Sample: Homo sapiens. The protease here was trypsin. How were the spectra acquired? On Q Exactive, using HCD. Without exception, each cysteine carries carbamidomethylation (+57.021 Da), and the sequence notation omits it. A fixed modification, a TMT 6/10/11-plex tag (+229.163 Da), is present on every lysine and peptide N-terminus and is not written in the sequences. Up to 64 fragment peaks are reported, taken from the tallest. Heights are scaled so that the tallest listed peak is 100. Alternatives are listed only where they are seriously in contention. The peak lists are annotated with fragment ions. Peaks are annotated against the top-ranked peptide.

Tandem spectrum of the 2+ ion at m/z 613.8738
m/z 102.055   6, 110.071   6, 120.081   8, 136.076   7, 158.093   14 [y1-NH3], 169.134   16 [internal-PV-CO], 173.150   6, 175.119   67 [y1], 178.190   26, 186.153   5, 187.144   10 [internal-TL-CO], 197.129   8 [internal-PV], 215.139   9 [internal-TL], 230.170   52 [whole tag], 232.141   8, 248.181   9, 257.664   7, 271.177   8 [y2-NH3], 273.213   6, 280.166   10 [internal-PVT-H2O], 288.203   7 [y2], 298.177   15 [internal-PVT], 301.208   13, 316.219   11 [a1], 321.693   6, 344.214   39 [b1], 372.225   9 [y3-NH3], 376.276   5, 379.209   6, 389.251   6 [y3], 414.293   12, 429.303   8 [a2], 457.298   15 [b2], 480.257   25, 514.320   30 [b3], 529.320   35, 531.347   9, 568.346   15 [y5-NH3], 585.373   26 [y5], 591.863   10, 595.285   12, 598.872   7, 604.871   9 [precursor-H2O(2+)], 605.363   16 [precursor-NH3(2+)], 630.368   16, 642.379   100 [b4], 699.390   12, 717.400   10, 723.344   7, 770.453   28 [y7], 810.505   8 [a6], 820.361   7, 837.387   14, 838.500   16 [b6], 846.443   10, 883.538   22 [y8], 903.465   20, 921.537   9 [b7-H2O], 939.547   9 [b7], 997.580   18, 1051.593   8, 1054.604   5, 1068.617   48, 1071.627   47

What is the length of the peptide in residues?
The peptide has 9 residues.

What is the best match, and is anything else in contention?
1) NLGQPVTLR, probability 99%

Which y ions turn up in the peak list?
y1, y2, y3, y5, y7 and y8.

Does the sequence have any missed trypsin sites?
Count: 0.

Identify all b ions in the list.
b1, b2, b3, b4, b6 and b7.